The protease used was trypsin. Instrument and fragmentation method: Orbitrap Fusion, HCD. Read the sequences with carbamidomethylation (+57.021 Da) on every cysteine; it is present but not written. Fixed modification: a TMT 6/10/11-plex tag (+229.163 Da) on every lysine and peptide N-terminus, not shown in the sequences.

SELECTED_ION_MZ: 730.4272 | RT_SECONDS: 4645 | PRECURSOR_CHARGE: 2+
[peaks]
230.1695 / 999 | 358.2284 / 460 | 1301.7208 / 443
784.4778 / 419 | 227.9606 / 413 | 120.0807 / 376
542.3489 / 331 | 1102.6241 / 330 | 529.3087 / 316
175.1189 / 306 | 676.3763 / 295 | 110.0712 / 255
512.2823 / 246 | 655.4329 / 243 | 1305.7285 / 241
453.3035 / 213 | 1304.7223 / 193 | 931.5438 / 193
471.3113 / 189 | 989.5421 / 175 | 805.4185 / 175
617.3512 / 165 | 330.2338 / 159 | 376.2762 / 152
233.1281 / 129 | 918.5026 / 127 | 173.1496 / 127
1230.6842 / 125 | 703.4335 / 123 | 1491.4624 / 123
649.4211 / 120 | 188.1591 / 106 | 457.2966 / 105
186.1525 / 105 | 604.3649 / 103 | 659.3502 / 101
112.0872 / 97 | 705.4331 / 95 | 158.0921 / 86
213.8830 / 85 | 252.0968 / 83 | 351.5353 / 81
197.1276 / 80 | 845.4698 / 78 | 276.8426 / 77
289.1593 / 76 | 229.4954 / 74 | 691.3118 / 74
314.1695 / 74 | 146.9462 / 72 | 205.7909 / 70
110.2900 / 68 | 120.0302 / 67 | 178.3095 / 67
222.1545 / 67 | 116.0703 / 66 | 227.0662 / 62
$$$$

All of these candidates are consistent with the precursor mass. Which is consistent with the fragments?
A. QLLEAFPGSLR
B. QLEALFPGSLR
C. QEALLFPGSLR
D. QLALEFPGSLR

Final answer: D, QLALEFPGSLR. The number of matched b and y ions is 9 for A, 9 for B, 7 for C and 13 for D.

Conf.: 0.99
Fragment ions:
immonium R-NH3	112.0872
immonium F	120.0807
y_1-NH3	158.0921
y_1	175.1189
cleaved tag	230.1695
int(ALE)	314.1695
a_1	330.2338
b_1	358.2284
b_2-H2O	453.3035
b_2	471.3113
y_5-NH3	512.2823
y_5	529.3087
b_3	542.3489
b_4	655.4329
y_6-NH3	659.3502
y_6	676.3763
b_5	784.4778
y_7	805.4185
y_8	918.5026
b_6	931.5438
y_9	989.5421
y_10	1102.6241